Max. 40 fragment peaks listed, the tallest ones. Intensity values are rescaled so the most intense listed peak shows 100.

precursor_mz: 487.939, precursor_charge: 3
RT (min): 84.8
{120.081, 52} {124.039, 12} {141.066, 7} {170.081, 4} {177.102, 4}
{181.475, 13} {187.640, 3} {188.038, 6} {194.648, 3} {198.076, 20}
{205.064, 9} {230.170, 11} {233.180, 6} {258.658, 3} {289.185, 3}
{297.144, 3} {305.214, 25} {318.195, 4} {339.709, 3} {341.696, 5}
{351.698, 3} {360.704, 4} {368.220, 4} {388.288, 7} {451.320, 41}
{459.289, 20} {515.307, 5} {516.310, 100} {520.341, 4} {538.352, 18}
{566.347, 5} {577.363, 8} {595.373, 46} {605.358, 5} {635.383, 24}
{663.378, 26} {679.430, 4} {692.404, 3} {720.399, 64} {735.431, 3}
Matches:
1) [TMTpro]-PGGFGM[Oxidation]GSK[TMTpro] (prob. 0.99)
Modifications: a TMTpro tag on the N-terminus, oxidation on M6 and a TMTpro tag on K9 | Calculated mass: 1460.7943 Da | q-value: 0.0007 | Order not shown by the fragments: P1-G2
Ions assigned:
m/z 120.08: imm F
m/z 205.06: int. GM[Oxidation]
m/z 289.19: y3-H2O++
m/z 305.21: tag ion
m/z 451.32: y1
m/z 459.29: b2
m/z 516.31: b3
m/z 520.34: y2-H2O
m/z 538.35: y2
m/z 577.36: y3-H2O
m/z 595.37: y3
m/z 635.38: a4
m/z 663.38: b4
m/z 692.40: a5
m/z 720.40: b5
m/z 735.43: y5-CH4SO

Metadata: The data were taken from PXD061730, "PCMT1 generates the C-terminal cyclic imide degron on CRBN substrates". The study covers Homo sapiens and Mus musculus. The proteins had been digested by trypsin. Note that the data were acquired on Orbitrap Eclipse with HCD fragmentation.